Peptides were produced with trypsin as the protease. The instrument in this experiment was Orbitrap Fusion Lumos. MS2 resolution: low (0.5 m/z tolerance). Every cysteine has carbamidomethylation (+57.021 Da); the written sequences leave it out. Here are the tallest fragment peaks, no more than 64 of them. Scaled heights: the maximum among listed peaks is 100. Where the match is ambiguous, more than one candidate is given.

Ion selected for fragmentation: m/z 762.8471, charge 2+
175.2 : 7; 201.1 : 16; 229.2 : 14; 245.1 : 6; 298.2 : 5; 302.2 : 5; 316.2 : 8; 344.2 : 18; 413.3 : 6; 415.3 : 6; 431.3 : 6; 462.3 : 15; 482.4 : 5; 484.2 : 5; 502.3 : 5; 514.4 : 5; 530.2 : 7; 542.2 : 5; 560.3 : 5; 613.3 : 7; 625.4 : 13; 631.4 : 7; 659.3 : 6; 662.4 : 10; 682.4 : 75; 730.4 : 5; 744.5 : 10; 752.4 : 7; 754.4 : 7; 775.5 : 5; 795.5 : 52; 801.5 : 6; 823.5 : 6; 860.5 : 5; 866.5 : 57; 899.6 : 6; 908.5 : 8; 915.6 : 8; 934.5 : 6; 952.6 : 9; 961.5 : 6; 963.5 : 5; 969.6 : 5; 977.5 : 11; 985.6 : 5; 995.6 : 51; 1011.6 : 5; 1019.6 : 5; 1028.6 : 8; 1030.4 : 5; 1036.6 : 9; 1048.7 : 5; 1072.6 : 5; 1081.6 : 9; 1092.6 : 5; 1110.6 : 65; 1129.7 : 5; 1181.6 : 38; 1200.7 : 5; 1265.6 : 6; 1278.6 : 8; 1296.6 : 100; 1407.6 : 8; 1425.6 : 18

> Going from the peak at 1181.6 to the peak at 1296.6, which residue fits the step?
The distance between the peaks is 115.0, which fits the residue mass of aspartate (D), 115.0.

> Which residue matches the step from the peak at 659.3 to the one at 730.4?
The peaks are 71.1 apart, matching alanine (A) with residue mass 71.0.

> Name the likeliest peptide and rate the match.
VEDADEALGYWTR
Confidence: fairly high
Other contenders: -

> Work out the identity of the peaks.
1296.6: y11; 682.4: y5; 1110.6: y9; 866.5: y7; 795.5: y6; 995.6: y8; 1181.6: y10; 1425.6: y12; 344.2: b3; 201.1: a2; 462.3: y3; 229.2: b2; 625.4: y4; 977.5: y8-H2O; 1278.6: y11-H2O; 1407.6: y12-H2O; 316.2: a3; 530.2: b5; 175.2: y1; 631.4: a6; 415.3: b4; 659.3: b6; 730.4: b7; 1092.6: y9-H2O; 502.3: a5